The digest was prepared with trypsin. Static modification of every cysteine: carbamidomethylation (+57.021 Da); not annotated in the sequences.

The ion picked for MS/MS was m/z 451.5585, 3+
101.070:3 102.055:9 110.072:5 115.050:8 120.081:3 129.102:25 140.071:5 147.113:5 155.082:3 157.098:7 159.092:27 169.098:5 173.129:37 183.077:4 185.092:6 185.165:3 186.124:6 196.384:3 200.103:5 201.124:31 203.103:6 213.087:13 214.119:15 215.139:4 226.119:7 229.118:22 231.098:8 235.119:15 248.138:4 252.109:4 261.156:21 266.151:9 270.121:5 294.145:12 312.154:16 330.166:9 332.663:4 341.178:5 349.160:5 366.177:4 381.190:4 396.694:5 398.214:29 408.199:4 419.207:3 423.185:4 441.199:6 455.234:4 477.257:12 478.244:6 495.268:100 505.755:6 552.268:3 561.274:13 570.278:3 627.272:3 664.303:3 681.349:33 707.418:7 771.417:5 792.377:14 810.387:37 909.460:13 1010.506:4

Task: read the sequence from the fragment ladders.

The neutral mass is 1351.654 Da for the 3+ precursor at m/z 451.5585.

For the y series, read from the C-terminus and start from water plus a proton (19.018):
y1 147.113: +128.095 = K
y2 261.156: +114.043 = N
y3 398.214: +137.058 = H
y4 495.268: +97.054 = P
y5 681.349: +186.081 = W
y6 810.387: +129.038 = E
y7 909.460: +99.073 = V
y8 1010.506: +101.046 = T
Between the last y ion and the whole peptide (MH+): 342.15 = unidentified residues

b series from the N-terminal end, starting value H+ (1.007):
b? 115.050: +114.043 = a gap consistent with N, or G + G
b? 214.119: +99.069 = V

b 214.119 plus y 1010.506 differs from the neutral mass plus two protons by 129.04 = E

Together the steps give [114.043]VETVEWPHNK, with each open stretch written as its mass.

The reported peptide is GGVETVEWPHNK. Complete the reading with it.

114.043: GG, 114.043 by calculation
Total: 1351.652 Da calculated, 1351.654 Da from the precursor.

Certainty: high
Explained peaks:
- 147.113: y1
- 261.156: y2
- 398.214: y3
- 495.268: y4
- 248.138: y4^2+
- 681.349: y5
- 341.178: y5^2+
- 810.387: y6
- 909.460: y7
- 455.234: y7^2+
- 1010.506: y8
- 505.755: y8^2+
- 570.278: y9^2+
- 115.050: b2
- 214.119: b3
- 129.102: y1-H2O
- 381.190: y3-NH3
- 477.257: y4-H2O
- 478.244: y4-NH3
- 332.663: y5-NH3^2+
- 792.377: y6-H2O
- 396.694: y6-H2O^2+
- 561.274: y9-H2O^2+
- 186.124: a3
- 157.098: int GV
- 173.129: int TV-CO
- 201.124: int TV
- 203.103: int ET-CO
- 213.087: int ET-H2O
- 229.118: int VE
- 231.098: int ET
- 235.119: int PH
- 252.109: int HN
- 312.154: int VET-H2O
- 330.166: int VET
- 349.160: int PHN
- 102.055: imm. E
- 110.072: imm. H
- 159.092: imm. W